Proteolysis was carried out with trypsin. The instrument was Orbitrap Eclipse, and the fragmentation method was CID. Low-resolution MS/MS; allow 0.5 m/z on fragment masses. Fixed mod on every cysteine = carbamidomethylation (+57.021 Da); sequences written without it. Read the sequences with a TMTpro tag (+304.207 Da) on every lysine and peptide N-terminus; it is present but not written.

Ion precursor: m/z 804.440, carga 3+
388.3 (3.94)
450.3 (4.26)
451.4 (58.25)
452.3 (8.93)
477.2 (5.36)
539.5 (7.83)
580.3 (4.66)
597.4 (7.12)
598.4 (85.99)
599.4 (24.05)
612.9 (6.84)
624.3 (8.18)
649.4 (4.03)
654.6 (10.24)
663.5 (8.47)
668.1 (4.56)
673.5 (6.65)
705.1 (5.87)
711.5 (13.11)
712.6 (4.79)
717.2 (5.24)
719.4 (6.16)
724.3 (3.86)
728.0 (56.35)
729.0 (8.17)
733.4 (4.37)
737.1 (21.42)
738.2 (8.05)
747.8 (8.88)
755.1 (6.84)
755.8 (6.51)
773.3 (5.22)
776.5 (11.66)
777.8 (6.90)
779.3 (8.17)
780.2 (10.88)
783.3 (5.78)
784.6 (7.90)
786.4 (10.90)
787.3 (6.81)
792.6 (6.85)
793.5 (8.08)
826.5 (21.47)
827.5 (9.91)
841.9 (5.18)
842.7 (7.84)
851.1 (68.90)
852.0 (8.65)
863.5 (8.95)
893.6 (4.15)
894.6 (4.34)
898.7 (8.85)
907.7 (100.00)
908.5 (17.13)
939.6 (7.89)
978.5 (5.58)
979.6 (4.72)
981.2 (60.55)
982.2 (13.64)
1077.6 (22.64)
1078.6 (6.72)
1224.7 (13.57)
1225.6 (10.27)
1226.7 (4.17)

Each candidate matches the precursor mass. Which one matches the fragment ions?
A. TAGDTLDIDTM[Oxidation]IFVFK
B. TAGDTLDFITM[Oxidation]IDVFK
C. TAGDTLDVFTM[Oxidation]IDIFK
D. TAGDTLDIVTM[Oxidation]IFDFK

C

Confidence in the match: very strong, 99%
Marked peaks: 907.7 b_14^2, 598.4 y_2, 851.1 b_13^2, 981.2 b_15^2, 451.4 y_1, 728.0 b_11-H2O^2, 599.4 y_2+i, 1077.6 b_8, 826.5 y_4, 737.1 b_11^2, 1224.7 b_9, 711.5 y_3, 1225.6 b_9+i, 654.6 b_10-H2O^2, 827.5 y_4+i, 863.5 b_6, 452.3 y_1+i, 898.7 b_14-H2O^2, 663.5 b_10^2, 793.5 b_12^2, 539.5 b_8^2, 612.9 b_9^2, 1078.6 b_8+i, 978.5 b_7, 477.2 b_2, 712.6 y_3+i, 668.1 y_8^2, 649.4 b_4